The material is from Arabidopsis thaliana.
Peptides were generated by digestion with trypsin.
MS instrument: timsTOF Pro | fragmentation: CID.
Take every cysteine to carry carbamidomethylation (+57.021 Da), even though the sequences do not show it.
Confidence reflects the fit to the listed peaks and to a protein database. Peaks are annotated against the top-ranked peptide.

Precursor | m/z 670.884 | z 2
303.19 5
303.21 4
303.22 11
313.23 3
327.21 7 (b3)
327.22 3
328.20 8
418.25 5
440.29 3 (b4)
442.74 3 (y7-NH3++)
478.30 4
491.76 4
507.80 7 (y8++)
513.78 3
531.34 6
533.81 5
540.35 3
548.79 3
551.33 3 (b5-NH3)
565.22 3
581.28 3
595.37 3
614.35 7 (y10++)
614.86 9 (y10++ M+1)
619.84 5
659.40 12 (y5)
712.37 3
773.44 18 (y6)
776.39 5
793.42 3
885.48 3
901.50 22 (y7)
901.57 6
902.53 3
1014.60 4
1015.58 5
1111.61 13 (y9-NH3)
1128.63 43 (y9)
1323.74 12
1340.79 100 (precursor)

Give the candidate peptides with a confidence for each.
1) LVNLQNQIDKR 99%

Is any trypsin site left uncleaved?
Cleavage was missed after K10, for a total of 1.

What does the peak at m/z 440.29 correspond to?
m/z 440.29 is b4: the first 4 residues (LVNL), charge 1+.